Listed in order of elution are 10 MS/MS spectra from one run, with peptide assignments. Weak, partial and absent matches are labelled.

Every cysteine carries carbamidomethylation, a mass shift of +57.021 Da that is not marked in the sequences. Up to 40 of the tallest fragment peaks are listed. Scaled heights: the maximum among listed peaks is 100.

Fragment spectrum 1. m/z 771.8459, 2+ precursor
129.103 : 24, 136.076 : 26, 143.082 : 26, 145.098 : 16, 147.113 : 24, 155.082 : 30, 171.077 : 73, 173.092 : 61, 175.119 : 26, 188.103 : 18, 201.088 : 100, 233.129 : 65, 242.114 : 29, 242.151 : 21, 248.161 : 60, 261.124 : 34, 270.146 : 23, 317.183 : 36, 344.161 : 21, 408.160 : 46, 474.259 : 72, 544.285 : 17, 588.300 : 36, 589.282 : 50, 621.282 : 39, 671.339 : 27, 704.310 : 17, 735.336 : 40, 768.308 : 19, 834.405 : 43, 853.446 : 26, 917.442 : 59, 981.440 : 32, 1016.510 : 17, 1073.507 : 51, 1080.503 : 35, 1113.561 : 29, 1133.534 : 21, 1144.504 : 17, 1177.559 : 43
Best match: AETPYM(+15.99)VM(+15.99)NPETK
Match probability: 99%
Elemental formula: C65H103N15O24S2
Explained intensity: 59%
Neutral mass: 1541.677 Da
Identified fragments: 129.103: y1-H2O, 136.076: immonium Y, 147.113: y1, 173.092: a2, 201.088: b2, 248.161: y2, 408.160: internal-PYM(+15.99), 474.259: y4, 588.300: y5, 589.282: y10-CH4SO(2+), 621.282: y10(2+), 671.339: y6-CH4SO, 735.336: y6, 768.308: internal-PYM(+15.99)VM(+15.99)N, 834.405: y7, 917.442: y8-CH4SO, 981.440: y8, 1080.503: y9-CH4SO, 1144.504: y9, 1177.559: y10-CH4SO

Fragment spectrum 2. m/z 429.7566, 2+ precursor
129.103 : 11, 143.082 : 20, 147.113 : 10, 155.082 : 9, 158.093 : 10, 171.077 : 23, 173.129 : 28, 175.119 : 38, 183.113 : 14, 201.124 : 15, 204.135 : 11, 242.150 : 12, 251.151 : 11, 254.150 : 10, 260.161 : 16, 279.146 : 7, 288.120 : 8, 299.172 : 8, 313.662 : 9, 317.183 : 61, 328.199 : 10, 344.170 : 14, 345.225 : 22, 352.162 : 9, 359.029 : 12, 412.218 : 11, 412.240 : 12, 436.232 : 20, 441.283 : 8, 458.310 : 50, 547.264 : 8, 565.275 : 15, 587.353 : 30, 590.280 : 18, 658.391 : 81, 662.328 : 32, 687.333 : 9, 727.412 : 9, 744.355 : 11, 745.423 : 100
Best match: LSAELGLR
Match probability: 99%
Elemental formula: C37H67N11O12
Explained intensity: 53%
Neutral mass: 857.499 Da
Identified fragments: 158.093: y1-NH3, 173.129: a2, 175.119: y1, 183.113: b2-H2O, 201.124: b2, 254.150: b3-H2O, 288.120: internal-SAE, 328.199: y3-NH3, 345.225: y3, 441.283: y4-NH3, 458.310: y4, 587.353: y5, 658.391: y6, 727.412: y7-H2O, 745.423: y7

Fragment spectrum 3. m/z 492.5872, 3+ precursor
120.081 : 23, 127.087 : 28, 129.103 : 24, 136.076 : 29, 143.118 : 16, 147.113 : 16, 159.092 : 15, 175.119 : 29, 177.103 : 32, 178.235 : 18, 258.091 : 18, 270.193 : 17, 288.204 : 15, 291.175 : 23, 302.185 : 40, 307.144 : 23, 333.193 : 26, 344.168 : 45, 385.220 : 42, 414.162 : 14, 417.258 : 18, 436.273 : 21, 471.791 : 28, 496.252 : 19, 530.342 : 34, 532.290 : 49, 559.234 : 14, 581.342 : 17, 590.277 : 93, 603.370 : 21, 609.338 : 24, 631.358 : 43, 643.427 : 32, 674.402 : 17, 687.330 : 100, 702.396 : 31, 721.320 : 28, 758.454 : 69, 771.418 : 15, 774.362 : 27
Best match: LRDFVASPPCWK
Match probability: 99%
Elemental formula: C68H102N18O17S
Explained intensity: 53%
Neutral mass: 1474.740 Da
Identified fragments: 120.081: immonium F, 127.087: b2-NH3(2+), 129.103: y1-H2O, 147.113: y1, 159.092: immonium W, 258.091: internal-PC, 270.193: b2, 333.193: y2, 344.168: y5(2+), 385.220: b3, 532.290: b4, 590.277: y4, 631.358: b5, 674.402: a6, 687.330: y5, 702.396: b6, 771.418: b7-H2O, 774.362: y6

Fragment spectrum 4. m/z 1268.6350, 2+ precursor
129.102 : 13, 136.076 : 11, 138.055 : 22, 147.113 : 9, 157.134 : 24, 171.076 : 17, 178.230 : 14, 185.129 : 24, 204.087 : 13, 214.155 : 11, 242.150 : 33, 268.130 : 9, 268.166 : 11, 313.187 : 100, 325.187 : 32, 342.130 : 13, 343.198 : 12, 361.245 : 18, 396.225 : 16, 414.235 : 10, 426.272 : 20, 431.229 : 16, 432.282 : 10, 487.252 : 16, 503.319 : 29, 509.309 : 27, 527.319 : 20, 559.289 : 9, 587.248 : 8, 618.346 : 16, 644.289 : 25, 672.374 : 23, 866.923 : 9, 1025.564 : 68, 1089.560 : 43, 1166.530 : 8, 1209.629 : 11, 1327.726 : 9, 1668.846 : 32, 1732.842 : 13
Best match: AIQLTYNPDESSKPNM(+15.99)IDAATLK
Match probability: 99%
Elemental formula: C109H178N28O39S
Explained intensity: 79%
Neutral mass: 2535.255 Da
Identified fragments: 129.102: y1-H2O, 136.076: immonium Y, 147.113: y1, 157.134: a2, 185.129: b2, 214.155: internal-IQ-CO, 242.150: internal-IQ, 313.187: b3, 325.187: internal-QLT-H2O, 342.130: internal-PDE, 343.198: internal-QLT, 361.245: y3, 426.272: b4, 432.282: y4, 503.319: y5, 509.309: b5-H2O, 527.319: b5, 587.248: internal-PNM(+15.99)ID, 618.346: y6, 644.289: internal-PDESSK, 672.374: b6-H2O, 866.923: y16(2+), 1025.564: y10-CH4SO, 1089.560: y10, 1327.726: y13-CH4SO, 1668.846: y16-CH4SO, 1732.842: y16

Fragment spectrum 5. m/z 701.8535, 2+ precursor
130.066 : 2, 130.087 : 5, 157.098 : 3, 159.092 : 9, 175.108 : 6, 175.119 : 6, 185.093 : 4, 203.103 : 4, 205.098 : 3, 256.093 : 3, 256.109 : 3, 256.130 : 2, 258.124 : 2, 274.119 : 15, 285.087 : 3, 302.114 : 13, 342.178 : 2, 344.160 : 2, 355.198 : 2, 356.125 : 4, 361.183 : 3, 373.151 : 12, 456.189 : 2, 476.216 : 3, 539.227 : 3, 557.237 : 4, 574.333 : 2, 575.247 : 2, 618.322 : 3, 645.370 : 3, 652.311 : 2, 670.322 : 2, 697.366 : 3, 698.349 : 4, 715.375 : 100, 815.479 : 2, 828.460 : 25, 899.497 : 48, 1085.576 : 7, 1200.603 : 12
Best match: TTDWALPSAVGER
Match probability: 99%
Elemental formula: C61H95N17O21
Explained intensity: 87%
Neutral mass: 1401.692 Da
Identified fragments: 157.098: internal-VG, 159.092: immonium W, 175.108: a2, 175.119: y1, 185.093: b2-H2O, 203.103: b2, 256.130: internal-PSA, 258.124: internal-WA, 274.119: internal-DW-CO, 302.114: internal-DW, 344.160: y3-NH3, 355.198: internal-PSAV, 361.183: y3, 373.151: internal-DWA, 557.237: b5-H2O, 575.247: b5, 618.322: y6, 670.322: b6-H2O, 697.366: y7-H2O, 698.349: y7-NH3, 715.375: y7, 828.460: y8, 899.497: y9, 1085.576: y10, 1200.603: y11

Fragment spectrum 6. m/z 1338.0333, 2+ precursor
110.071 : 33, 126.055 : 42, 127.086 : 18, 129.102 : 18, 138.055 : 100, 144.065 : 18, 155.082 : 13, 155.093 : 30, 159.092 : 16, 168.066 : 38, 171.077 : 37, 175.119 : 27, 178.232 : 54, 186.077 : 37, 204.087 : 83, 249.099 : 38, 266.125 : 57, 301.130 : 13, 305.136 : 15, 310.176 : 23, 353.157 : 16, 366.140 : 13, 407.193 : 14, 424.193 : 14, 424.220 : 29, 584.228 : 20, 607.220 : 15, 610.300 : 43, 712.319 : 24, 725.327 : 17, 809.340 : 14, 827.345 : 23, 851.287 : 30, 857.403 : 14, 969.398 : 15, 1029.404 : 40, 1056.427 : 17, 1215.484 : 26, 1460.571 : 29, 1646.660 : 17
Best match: HQSACKDSDWPFCSDEDWNYK
Match probability: 99%
Elemental formula: C115H155N31O40S2
Explained intensity: 50%
Neutral mass: 2674.052 Da
Identified fragments: 110.071: immonium H, 129.102: y1-H2O, 159.092: immonium W, 249.099: b2-NH3, 266.125: b2, 301.130: internal-WN, 310.176: y2, 353.157: b3, 407.193: y3-NH3, 424.193: b4, 424.220: y3, 584.228: b5, 607.220: internal-PFCSD, 610.300: y4, 712.319: b6, 725.327: y5, 809.340: b7-H2O, 827.345: b7, 969.398: y7, 1029.404: b9, 1056.427: y8, 1215.484: b10, 1460.571: y11, 1646.660: y12

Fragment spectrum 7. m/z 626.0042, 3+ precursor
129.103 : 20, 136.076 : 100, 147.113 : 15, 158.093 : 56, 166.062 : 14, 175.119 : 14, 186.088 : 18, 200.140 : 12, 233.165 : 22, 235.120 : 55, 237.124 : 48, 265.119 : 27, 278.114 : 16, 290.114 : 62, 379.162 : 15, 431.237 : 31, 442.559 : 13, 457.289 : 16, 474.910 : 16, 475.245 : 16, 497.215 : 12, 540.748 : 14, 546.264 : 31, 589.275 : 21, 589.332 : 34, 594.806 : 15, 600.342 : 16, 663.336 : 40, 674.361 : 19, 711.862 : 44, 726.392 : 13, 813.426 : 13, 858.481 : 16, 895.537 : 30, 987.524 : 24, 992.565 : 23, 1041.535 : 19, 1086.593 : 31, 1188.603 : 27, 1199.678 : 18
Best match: NLIIPPSYLTSINQM(+15.99)R
Match probability: 50%
Neutral mass: 1874.991 Da
Identified fragments: 136.076: immonium Y, 158.093: y1-NH3, 175.119: y1, 200.140: a2, 663.336: y11(2+), 711.862: y12(2+), 1199.678: b11

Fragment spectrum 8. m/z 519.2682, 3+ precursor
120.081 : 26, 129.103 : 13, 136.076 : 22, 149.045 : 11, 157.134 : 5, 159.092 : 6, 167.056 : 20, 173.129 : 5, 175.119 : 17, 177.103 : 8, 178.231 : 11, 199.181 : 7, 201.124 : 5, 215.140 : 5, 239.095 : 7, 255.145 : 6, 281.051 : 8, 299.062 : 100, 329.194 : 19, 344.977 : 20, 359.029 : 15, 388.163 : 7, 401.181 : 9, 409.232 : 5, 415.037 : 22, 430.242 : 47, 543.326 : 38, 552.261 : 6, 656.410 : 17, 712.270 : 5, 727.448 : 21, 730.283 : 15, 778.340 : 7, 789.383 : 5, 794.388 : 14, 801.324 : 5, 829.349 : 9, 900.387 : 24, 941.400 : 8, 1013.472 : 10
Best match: GDGHTDFVALLTGPR
Match probability: 99%
Elemental formula: C68H106N20O22
Explained intensity: 42%
Neutral mass: 1554.783 Da
Identified fragments: 120.081: immonium F, 175.119: y1, 215.140: internal-LT, 255.145: y2-NH3, 329.194: y3, 430.242: y4, 543.326: y5, 656.410: y6, 712.270: b7-H2O, 727.448: y7, 730.283: b7, 829.349: b8, 900.387: b9, 1013.472: b10

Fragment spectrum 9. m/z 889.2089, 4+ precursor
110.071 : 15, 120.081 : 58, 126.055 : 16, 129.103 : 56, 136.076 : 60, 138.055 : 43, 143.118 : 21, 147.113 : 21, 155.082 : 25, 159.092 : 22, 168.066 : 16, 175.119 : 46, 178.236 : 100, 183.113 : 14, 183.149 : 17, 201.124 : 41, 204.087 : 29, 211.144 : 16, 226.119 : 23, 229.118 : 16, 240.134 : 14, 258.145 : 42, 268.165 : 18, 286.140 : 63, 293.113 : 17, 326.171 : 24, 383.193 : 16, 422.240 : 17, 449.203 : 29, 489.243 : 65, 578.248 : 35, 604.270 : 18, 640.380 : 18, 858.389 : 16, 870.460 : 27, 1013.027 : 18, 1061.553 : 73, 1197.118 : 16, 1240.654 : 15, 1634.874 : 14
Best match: EVTSDSGSIVVSGLTPGVEYVYTIQVLRDGQER
Match probability: 90%
Elemental formula: C154H249N41O55
Explained intensity: 46%
Neutral mass: 3552.806 Da
Identified fragments: 136.076: immonium Y, 175.119: y1, 201.124: a2, 229.118: b2, 240.134: internal-GSI-H2O, 258.145: internal-GSI, 286.140: internal-GVE, 383.193: internal-PGVE, 449.203: internal-GVEY, 489.243: y4, 604.270: y5, 858.389: b9-H2O, 870.460: y14(2+), 1013.027: y17(2+), 1061.553: y18(2+), 1240.654: y22(2+)

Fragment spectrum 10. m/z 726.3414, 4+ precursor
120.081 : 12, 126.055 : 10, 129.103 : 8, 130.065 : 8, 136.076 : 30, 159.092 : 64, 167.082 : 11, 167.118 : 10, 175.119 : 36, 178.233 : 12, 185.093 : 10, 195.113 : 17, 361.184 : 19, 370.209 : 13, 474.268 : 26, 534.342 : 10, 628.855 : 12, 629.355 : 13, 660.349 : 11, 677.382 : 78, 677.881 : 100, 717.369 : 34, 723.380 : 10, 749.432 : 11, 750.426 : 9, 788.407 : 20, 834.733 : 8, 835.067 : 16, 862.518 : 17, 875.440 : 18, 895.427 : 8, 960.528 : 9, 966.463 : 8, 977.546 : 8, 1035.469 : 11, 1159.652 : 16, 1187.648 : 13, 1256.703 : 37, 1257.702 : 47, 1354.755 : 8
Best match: LATTGQLYLAWQAGMDM(+15.99)CSAGWLADR
Match probability: 50%
Other candidates: LATTGQLYLAWQAGM(+15.99)DMCSAGWLADR (35%)
Neutral mass: 2901.336 Da
Identified fragments for the first candidate: 136.076: immonium Y, 159.092: immonium W, 167.118: b2-H2O, 175.119: y1, 361.184: y3, 474.268: y4, 660.349: y5, 717.369: y6, 788.407: y7, 875.440: y8, 1035.469: y9

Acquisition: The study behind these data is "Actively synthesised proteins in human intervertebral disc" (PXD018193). Taxon: Homo sapiens. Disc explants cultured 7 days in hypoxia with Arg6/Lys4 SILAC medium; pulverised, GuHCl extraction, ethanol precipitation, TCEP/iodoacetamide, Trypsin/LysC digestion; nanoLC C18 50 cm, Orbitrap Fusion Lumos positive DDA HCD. Sample conditions: material: nucleus pulposus; treatment: ex vivo explant culture with heavy arginine and lysine in hypoxia (1% oxygen); time: 7 days; medium: arginine- and lysine-free alpha-MEM with 10% dialysed FBS, Arg6 and Lys4. Cleaved with trypsin. How were the spectra acquired? On Orbitrap Fusion Lumos, using HCD.